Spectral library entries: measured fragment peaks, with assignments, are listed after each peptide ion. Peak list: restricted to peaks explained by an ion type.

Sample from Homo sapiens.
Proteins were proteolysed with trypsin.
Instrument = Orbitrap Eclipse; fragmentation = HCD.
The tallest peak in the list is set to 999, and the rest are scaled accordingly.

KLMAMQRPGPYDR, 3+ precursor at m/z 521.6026
```text
- 175.119 | 108 "y1+"
- 203.085 | 10 "int(MA)"
- 214.192 | 11 "a2+"
- 224.176 | 22 "b2-H2O+"
- 225.160 | 33 "b2-NH3+"
- 242.187 | 30 "b2+"
- 355.217 | 15 "b3-H2O+"
- 373.228 | 14 "b3+"
- 430.237 | 13 "b7++"
- 430.728 | 11 "y7++"
- 494.753 | 24 "y8++"
- 515.602 | 12 "p-H2O+++"
- 515.929 | 131 "p-NH3+++"
- 560.273 | 71 "y9++"
- 595.792 | 248 "y10++"
- 652.802 | 20 "y11-NH3++"
- 661.312 | 999 "y11++"
- 687.319 | 12 "y6-NH3+"
- 694.848 | 13 "b12++"
- 695.347 | 15 "b12++ 13C"
- 704.339 | 109 "y6+"
- 709.345 | 16 "y12-NH3++"
- 717.854 | 787 "y12++"
- 843.413 | 12 "y7-NH3+"
- 971.470 | 13 "y8-NH3+"
- 1102.510 | 11 "y9-NH3+"
- 1173.545 | 16 "y10-NH3+"
```
Confidence: very high, 99%

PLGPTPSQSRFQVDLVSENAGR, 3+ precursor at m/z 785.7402
```text
- 127.085 | 17 "int(GP-CO)"
- 155.081 | 36 "int(GP)"
- 171.112 | 21 "int(LG)"
- 181.096 | 20 "int(PT-H2O)"
- 183.148 | 410 "a2+"
- 199.107 | 24 "int(PT)"
- 211.143 | 142 "b2+"
- 256.128 | 57 "int(GPT)"
- 268.164 | 93 "b3+"
- 417.219 | 44 "y4+"
- 448.254 | 42 "b5-H2O+"
- 466.260 | 28 "b5+"
- 546.262 | 21 "y5+"
- 633.295 | 105 "y6+"
- 696.689 | 19 "y19+++"
- 715.696 | 53 "y20+++"
- 732.365 | 64 "y7+"
- 755.884 | 39 "b14++"
- 779.735 | 23 "p-H2O+++"
- 780.065 | 58 "p-NH3+++"
- 789.404 | 24 "y14++"
- 789.911 | 36 "y14++ 13C"
- 812.430 | 43 "b15++"
- 845.446 | 149 "y8+"
- 896.951 | 42 "y16++"
- 936.956 | 30 "y17-NH3++"
- 945.477 | 616 "y17++"
- 960.470 | 79 "y9+"
- 996.002 | 82 "y18++"
- 996.500 | 111 "y18++ 13C"
- 1044.525 | 254 "y19++"
- 1059.544 | 24 "y10+"
- 1064.029 | 37 "y20-H2O++"
- 1064.523 | 58 "y20-NH3++"
- 1073.037 | 999 "y20++"
- 1129.577 | 163 "y21++"
```
Confidence: very high, 99%